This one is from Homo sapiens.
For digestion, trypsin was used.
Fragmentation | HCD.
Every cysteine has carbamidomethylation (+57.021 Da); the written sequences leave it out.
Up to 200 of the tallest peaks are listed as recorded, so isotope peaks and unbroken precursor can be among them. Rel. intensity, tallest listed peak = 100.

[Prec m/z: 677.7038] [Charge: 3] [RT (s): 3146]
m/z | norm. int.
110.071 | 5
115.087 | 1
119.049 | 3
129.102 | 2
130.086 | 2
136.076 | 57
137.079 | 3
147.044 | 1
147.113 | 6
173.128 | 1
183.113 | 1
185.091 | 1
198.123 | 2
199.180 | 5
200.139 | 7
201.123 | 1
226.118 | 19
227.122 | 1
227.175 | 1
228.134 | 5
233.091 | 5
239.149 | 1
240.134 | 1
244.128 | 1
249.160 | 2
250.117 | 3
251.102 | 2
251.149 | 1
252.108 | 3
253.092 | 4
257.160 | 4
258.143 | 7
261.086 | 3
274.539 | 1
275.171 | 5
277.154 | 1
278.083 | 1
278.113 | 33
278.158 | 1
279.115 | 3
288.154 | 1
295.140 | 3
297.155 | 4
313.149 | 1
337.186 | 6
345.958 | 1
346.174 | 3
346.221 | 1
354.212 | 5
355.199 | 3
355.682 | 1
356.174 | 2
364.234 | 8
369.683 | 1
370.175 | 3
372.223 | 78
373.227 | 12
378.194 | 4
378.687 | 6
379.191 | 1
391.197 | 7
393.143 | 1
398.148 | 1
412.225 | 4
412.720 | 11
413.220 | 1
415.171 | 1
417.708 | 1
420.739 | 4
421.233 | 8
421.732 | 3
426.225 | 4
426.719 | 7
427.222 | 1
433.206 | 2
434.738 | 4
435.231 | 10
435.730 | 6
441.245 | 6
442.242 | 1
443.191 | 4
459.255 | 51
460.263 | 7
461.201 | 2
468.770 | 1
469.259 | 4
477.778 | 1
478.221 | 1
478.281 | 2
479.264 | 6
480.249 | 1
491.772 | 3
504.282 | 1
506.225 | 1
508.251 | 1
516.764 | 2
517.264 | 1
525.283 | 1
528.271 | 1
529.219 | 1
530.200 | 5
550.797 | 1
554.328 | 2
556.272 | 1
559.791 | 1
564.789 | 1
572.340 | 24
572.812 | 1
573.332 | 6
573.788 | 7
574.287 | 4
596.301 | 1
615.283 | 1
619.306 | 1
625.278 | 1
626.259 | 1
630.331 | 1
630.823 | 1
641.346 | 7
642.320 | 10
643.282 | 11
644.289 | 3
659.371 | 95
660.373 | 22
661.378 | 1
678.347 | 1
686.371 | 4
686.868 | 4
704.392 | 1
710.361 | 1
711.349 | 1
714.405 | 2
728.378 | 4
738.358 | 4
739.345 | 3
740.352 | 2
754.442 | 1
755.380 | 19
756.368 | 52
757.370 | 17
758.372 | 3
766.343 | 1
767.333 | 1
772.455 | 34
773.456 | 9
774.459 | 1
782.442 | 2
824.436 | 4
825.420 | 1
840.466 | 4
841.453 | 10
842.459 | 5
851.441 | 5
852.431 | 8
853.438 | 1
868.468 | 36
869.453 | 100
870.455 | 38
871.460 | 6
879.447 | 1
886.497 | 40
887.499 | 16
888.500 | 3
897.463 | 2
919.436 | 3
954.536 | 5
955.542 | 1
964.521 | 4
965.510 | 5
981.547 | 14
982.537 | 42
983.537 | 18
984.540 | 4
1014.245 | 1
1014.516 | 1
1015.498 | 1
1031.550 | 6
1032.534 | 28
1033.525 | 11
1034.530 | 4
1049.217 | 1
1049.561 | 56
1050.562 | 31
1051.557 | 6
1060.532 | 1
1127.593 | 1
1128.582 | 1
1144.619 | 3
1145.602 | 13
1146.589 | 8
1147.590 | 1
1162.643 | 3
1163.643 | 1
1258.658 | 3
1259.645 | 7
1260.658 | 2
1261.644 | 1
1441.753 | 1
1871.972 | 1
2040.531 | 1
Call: LIHN[Deamidated]YNLIYNLSLSPQK (0.75) / LIHNYN[Deamidated]LIYNLSLSPQK (0.20)
Positional isomers that this scan does not fully resolve.
Source protein: Uncharacterized protein C1orf87 (C1orf87, Q8N0U7) | Neutral mass: 2030.090 Da
Ions assigned for the leading candidate: Imm-H 110.071, y1-H2O+ 129.102, y1-NH3+ 130.086, Imm-Y 136.076, Imm-Y iso1 137.079, y1+ 147.113, int. LS-CO 173.128, int. LS-H2O 183.113, int. SP 185.091, int. PQ-CO 198.123, a2+ 199.180, int. NL-CO 200.139, int. LS 201.123, int. PQ 226.118, int. PQ iso1 227.122, b2+ 227.175, int. NL 228.134, b4++ 240.134, int. IY-CO 249.160, int. YN-CO 250.117, int. IH 251.149, int. HN[Deamidated] 253.092, y2-H2O+ 257.160, y2-NH3+ 258.143, y2+ 275.171, int. IY 277.154, int. YN 278.113, int. YN iso1 279.115, int. SLS 288.154, b5-NH3++ 313.149, b3-H2O+ 346.221, y3-H2O+ 354.212, y3-NH3+ 355.199, b3+ 364.234, b6-H2O++ 369.683, b6-NH3++ 370.175, y3+ 372.223, y3+ iso1 373.227, b6++ 378.687, b6++ iso1 379.191, int. YNL 391.197, int. N[Deamidated]YN 393.143, b7-H2O++ 426.225, b7-NH3++ 426.719, b7-NH3++ iso1 427.222, b7++ 435.231, b7++ iso1 435.730, y4-H2O+ 441.245, y4+ 459.255, b4+ 479.264, b8++ 491.772, int. YNLI 504.282, int. N[Deamidated]YNL 506.225, y9++ 525.283, int. HN[Deamidated]YN 530.200, y5-H2O+ 554.328, b9-NH3++ 564.789, y5+ 572.340, b10++ 630.331, b5+ 642.320, y6+ 659.371, y6+ iso1 660.373, y6+ iso2 661.378, b11++ 686.868, b6-H2O+ 738.358, b6-NH3+ 739.345, b6-NH3+ iso1 740.352, y7-H2O+ 754.442, b6+ 756.368, b6+ iso1 757.370, b6+ iso2 758.372, y7+ 772.455, y7+ iso1 773.456, y7+ iso2 774.459, a7+ 841.453, a7+ iso1 842.459, b7-H2O+ 851.441, b7-NH3+ 852.431, b7-NH3+ iso1 853.438, b7+ 869.453, b7+ iso1 870.455, b7+ iso2 871.460, y8+ 886.497, y8+ iso1 887.499, y8+ iso2 888.500, a8+ 954.536, a8+ iso1 955.542, b8-H2O+ 964.521, b8-NH3+ 965.510, b8+ 982.537, b8+ iso1 983.537, b8+ iso2 984.540, y9-H2O+ 1031.550, y9-NH3+ 1032.534, y9+ 1049.561, y9+ iso1 1050.562, y9+ iso2 1051.557, b9-H2O+ 1127.593, b9-NH3+ 1128.582, b9+ 1145.602, y10+ 1162.643, y10+ iso1 1163.643, b10+ 1259.645, b10+ iso1 1260.658, b12-H2O+ 1441.753